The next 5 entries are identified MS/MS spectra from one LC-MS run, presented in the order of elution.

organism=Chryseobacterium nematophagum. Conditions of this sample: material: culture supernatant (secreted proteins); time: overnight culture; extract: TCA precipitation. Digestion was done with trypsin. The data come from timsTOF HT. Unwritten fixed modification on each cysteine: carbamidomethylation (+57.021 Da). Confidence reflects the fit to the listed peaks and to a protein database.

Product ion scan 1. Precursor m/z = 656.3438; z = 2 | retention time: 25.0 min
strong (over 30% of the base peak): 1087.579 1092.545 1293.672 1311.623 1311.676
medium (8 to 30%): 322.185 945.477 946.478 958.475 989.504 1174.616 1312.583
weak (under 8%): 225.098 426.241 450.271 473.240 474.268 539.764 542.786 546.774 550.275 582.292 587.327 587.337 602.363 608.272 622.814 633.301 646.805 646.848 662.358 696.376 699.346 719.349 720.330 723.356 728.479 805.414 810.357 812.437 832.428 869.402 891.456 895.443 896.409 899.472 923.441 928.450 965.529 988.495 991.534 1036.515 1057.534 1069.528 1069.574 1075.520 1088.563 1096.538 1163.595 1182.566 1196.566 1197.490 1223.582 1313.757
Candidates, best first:
1) HSPVTQCLIEK 90%
Peak annotations:
  225.098 b(2)
  633.301 b(6)-17
  662.358 y(5)
  810.357 b(7)
  891.456 y(7)
  895.443 a(8)
  923.441 b(8)
  1036.515 b(9)
  1069.574 y(9)-18
  1087.579 y(9)
  1174.616 y(10)
  1311.676 precursor
Likely also present: SMFNDNKEIGR [z=2] - y(4) 474.268, y(5) 602.363, y(8) 945.477, y(9) 1092.545, y(10) 1223.582

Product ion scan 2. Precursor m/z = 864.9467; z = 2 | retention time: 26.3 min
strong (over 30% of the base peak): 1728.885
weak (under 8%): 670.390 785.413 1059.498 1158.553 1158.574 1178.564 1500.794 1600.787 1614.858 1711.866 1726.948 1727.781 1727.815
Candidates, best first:
1) NNITKVDTYEEFKK 90%
Peak annotations:
  670.390 b(6)
  785.413 b(7)
  1059.498 y(8)
  1158.574 y(9)
  1178.564 b(10)
  1500.794 y(12)
  1614.858 y(13)
  1728.885 precursor

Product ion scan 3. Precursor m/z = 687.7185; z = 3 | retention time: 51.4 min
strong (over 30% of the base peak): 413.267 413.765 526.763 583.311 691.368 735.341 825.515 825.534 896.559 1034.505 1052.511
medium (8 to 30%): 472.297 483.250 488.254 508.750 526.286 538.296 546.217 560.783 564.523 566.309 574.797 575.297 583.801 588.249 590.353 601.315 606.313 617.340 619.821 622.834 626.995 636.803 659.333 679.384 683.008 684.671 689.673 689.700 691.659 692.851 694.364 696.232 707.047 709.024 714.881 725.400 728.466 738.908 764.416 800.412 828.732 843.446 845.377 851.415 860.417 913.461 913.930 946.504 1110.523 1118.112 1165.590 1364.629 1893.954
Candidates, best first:
1) SRPYLFSNSLAPGIVGAALK 90%
Peak annotations:
  413.267 y(9)^2
  483.250 b(8)^2
  526.763 b(9)^2
  574.797 b(10)-17^2
  575.297 b(10)-17^2 iso1
  583.311 b(10)^2
  617.340 b(5)
  728.466 y(8)
  764.416 b(6)
  825.515 y(9)
  896.559 y(10)
  1034.505 b(9)-18
  1052.511 b(9)
  1165.590 b(10)

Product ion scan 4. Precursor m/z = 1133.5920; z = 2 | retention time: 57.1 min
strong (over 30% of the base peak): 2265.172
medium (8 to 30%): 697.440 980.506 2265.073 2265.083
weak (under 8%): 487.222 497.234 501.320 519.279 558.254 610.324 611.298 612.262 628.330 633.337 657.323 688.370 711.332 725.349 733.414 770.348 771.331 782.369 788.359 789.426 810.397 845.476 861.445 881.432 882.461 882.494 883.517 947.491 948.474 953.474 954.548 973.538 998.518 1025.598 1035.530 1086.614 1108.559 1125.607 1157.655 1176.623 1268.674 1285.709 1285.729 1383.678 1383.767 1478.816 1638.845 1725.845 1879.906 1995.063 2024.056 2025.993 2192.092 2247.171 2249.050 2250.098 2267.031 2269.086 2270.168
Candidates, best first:
1) IEGNTICPLGDAAAWPVAAAIR 90%
Peak annotations:
  497.234 b(5)-18
  501.320 y(5)
  610.324 b(6)-18
  611.298 b(6)-17
  628.330 b(6)
  697.440 y(7)
  770.348 b(7)-18
  771.331 b(7)-17
  788.359 b(7)
  883.517 y(8)
  954.548 y(9)
  980.506 b(9)-18
  1025.598 y(10)
  1268.674 y(13)
  1383.678 b(14)
  1478.816 y(15)
  1638.845 y(16)
  2024.056 y(20)

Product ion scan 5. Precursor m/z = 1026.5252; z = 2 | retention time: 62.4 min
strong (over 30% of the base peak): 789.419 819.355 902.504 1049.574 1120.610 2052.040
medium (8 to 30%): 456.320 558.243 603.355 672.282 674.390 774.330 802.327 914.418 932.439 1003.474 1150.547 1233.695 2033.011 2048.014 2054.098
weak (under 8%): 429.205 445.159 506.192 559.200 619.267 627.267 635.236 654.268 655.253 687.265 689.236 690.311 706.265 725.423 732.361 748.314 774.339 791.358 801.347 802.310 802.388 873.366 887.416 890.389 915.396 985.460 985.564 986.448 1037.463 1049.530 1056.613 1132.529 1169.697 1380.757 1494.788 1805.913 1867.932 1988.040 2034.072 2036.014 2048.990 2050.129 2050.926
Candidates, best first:
1) IAEDENFIAFLDAM(ox)PLVK 99%
Peak annotations:
  445.159 internal AEDE
  456.320 y(4)
  506.192 internal DENF
  558.243 b(5)
  603.355 y(5)
  654.268 b(6)-18
  655.253 b(6)-17
  672.282 b(6)
  674.390 y(6)
  725.423 y(7)-64
  789.419 y(7)
  791.358 a(7)
  801.347 b(7)-18
  802.327 b(7)-17
  819.355 b(7)
  902.504 y(8)
  932.439 b(8)
  985.460 b(9)-18
  986.448 b(9)-17
  1003.474 b(9)
  1049.574 y(9)
  1056.613 y(10)-64
  1120.610 y(10)
  1132.529 b(10)-18
  1150.547 b(10)
  1169.697 y(11)-64
  1233.695 y(11)
  1380.757 y(12)
  1867.932 y(16)
  2052.040 precursor